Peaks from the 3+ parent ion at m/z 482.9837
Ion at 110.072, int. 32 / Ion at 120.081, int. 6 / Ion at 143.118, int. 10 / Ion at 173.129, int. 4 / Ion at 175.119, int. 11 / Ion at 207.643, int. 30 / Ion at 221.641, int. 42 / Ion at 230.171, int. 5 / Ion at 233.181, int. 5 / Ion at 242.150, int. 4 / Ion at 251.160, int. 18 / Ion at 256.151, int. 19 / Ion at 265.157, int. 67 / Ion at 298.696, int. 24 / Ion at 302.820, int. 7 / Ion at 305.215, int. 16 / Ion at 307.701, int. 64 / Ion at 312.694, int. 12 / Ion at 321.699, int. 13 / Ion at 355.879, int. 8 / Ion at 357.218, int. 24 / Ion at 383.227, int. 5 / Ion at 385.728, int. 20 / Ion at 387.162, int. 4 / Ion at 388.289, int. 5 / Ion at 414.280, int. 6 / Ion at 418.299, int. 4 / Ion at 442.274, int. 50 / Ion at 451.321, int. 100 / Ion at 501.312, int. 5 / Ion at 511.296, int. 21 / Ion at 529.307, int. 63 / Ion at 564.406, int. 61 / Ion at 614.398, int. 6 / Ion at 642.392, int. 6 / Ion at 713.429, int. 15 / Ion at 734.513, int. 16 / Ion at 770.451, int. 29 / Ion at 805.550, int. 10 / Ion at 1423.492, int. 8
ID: (tmtpro)-HSIAGIIK(tmtpro) (near certain)
Elemental formula: C54[13C]14H117N13[15N]4O16 | Explained intensity: 74% | Bond coverage: 7 of 7 | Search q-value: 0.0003 | Neutral mass: 1445.929 Da | Order taken from the database: none
Identified fragments:
110.072,immonium H
221.641,b1^2
242.150,internal-IAG
256.151,b2-H2O^2
265.157,b2^2
305.215,tag ion
312.694,b3-H2O^2
321.699,b3^2
357.218,b4^2
385.728,b5^2
414.280,a1
442.274,b1
451.321,y1
501.312,a2
511.296,b2-H2O
529.307,b2
564.406,y2
614.398,a3
642.392,b3
713.429,b4
734.513,y4
770.451,b5
805.550,y5

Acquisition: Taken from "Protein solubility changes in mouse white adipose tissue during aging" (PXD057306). This one is from Mus musculus. Sample conditions: run type: fraction series; material: white adipose tissue; fraction: basic pH reverse phase fraction 40. Peptides were produced with trypsin as the protease. Fragmentation: HCD; instrument: Q Exactive HF.